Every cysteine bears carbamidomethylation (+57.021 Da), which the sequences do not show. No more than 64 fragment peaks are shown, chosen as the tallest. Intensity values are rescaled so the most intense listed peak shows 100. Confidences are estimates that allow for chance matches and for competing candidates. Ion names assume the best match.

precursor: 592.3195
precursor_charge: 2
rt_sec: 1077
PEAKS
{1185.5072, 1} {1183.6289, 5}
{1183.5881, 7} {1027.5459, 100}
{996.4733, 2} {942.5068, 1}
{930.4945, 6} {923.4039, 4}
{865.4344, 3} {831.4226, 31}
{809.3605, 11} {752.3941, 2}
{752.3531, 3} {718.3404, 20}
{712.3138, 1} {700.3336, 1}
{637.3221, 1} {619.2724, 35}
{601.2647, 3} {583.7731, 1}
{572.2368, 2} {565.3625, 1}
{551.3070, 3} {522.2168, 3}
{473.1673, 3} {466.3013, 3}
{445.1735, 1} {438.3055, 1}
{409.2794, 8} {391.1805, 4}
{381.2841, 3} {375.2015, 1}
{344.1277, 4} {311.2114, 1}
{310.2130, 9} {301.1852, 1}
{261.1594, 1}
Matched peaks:
391.1805	y3 +DEK
522.2168	y4 +M
619.2724	y5 +P
718.3404	y6 +V
831.4226	y7 +I
930.4945	y8 +V
1027.5459	y9 +P
466.3013	b5
565.3625	b6 +V
601.2647	y5-H2O
700.3336	y6-H2O
438.3055	a5
1183.6289	prec
310.2130	int PVI
344.1277	int PMD
409.2794	int VPVI
473.1673	int PMDE
Potential peptides:
1) GVPVIVPMDEK (near certain, 99%)
Molecular formula: C53H90N12O16S
Monoisotopic mass: 1182.6318 Da
Mass error: -6.2 ppm
Share of listed intensity explained: 82%
Bonds covered: 7 of 10
Protein's organism: Akkermansia muciniphila
Observed mass: 1182.624 Da
Order not fixed by the main ion series: G1-V2, D9-K11

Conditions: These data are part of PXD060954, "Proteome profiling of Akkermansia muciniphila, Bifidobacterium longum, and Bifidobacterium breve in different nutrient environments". Source organism: Akkermansia muciniphila ATCC BAA-835. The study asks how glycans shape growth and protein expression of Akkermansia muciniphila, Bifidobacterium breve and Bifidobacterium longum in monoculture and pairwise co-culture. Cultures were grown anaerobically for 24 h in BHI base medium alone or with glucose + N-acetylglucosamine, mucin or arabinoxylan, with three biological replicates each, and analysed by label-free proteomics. Sample conditions: strain: ATCC BAA-835; treatment: monoculture; medium: BHI base medium; material: cell pellet; time: 24 h. Enzyme: trypsin. Note that the instrument was timsTOF Pro.